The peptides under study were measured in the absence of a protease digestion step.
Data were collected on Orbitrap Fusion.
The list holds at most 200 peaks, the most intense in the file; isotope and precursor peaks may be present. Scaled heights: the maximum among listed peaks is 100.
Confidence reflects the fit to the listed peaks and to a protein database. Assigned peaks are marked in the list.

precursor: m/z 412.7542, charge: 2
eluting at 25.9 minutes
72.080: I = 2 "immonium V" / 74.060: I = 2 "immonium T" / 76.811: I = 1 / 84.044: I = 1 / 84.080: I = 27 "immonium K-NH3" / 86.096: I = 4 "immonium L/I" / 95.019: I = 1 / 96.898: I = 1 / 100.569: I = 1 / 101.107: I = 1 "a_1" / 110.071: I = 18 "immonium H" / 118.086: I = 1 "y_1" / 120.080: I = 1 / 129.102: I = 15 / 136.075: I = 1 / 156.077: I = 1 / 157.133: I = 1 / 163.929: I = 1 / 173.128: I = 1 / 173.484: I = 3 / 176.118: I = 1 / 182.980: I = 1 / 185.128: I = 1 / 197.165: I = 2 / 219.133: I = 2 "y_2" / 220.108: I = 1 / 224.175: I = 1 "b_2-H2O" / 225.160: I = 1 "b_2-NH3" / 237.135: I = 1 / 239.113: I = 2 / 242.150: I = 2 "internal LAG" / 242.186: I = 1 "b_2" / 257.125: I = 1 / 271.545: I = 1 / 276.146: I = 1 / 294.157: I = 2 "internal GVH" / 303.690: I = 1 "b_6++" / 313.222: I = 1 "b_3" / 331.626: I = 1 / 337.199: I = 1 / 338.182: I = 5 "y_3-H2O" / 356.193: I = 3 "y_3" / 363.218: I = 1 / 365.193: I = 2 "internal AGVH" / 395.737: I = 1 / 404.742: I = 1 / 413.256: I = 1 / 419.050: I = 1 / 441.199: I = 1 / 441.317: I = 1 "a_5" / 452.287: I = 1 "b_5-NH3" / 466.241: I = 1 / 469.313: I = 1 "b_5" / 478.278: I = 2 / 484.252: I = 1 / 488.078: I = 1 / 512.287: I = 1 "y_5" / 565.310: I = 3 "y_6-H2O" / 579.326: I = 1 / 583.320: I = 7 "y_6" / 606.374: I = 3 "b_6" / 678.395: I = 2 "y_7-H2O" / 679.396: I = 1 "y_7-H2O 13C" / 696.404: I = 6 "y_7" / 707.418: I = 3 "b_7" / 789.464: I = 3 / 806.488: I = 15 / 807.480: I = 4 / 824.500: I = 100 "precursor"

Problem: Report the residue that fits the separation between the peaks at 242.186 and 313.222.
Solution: A difference of 71.036 is observed; it matches alanine (A), residue mass 71.037.

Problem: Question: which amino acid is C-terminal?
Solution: That is valine (V).

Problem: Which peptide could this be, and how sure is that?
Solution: KLAGVHTV (90%)

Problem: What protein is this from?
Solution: O-phosphoseryl-tRNA(Sec) selenium transferase (SEPSECS, Q9HD40), residues 127 to 134.

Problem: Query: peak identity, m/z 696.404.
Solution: m/z 696.404, ion y_7, the last 7 residues (LAGVHTV), charge 1+.

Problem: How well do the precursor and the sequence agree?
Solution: Compared with the calculated m/z (412.7531), the error amounts to +2.7 ppm.